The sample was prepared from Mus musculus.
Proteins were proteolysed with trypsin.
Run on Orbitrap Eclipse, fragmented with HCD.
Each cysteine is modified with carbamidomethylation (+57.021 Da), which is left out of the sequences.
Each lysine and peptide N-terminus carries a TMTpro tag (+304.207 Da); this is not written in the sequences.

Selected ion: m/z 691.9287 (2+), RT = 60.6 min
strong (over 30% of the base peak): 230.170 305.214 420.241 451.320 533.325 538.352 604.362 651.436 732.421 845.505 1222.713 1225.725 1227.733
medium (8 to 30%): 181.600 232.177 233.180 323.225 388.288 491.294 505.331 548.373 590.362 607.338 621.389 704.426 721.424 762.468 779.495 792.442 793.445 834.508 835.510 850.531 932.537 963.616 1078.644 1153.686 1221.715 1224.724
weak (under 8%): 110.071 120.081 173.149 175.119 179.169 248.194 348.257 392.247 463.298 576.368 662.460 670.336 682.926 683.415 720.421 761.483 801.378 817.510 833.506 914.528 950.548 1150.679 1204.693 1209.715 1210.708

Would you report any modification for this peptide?
No reportable modification.

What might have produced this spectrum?
DIAQLSK
Probability: 99%

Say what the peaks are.
* 420.241 = b1
* 732.421 = b4
* 451.320 = y1
* 538.352 = y2
* 604.362 = b3
* 533.325 = b2
* 845.505 = b5
* 305.214 = cleaved tag
* 651.436 = y3
* 850.531 = y5
* 963.616 = y6
* 779.495 = y4
* 932.537 = b6
* 704.426 = a4
* 505.331 = a2
* 762.468 = y4-NH3
* 817.510 = a5
* 392.247 = a1
* 833.506 = y5-NH3
* 576.368 = a3
* 682.926 = prec-H2O^2
* 914.528 = b6-H2O
* 761.483 = y4-H2O
* 683.415 = prec-NH3^2

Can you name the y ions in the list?
y1, y2, y3, y4, y5 and y6.

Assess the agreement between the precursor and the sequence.
theoretical_mz=691.9286; error=+0.2 ppm.

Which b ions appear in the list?
b1, b2, b3, b4, b5 and b6.